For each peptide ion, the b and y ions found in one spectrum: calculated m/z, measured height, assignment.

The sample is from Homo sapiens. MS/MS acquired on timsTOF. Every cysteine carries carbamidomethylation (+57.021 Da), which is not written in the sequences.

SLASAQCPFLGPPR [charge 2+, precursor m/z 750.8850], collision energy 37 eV
[272.160,0.469] b3;
[359.193,0.623] b4;
[369.224,0.539] y3;
[426.246,0.461] y4;
[539.330,0.639] y5;
[558.288,0.431] b6;
[718.319,0.369] b7;
[783.451,1.000] y7;
[943.482,0.438] y8;
[1071.540,0.461] y9;
[1142.578,0.392] y10;
[1229.598,0.154] b12;
[1229.609,0.769] y11

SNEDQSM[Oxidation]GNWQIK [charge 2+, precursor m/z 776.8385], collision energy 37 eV
[260.197,0.690] y2;
[331.125,1.000] b3;
[388.255,0.576] y3;
[574.210,0.288] b5;
[574.335,0.410] y4;
[661.242,0.482] b6;
[688.378,0.561] y5;
[745.399,0.410] y6;
[892.435,0.079] y7;
[979.467,0.065] y8;
[1107.525,0.360] y9;
[1222.552,0.719] y10

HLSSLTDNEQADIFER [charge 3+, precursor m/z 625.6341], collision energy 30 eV
[320.177,0.388] b6^2;
[338.182,0.400] b3;
[377.690,0.541] b7^2;
[425.214,0.325] b4;
[451.230,0.227] y3;
[499.233,0.043] b9^2;
[538.298,0.271] b5;
[563.262,0.333] b10^2;
[564.314,0.322] y4;
[598.781,0.314] b11^2;
[639.346,0.263] b6;
[656.294,0.274] b12^2;
[679.341,0.545] y5;
[750.378,1.000] y6;
[754.373,0.361] b7;
[868.416,0.373] b8;
[869.418,0.188] y15^2;
[878.437,0.259] y7;
[997.458,0.161] b9;
[1007.479,0.255] y8;
[1121.522,0.157] y9;
[1125.517,0.125] b10;
[1236.549,0.188] y10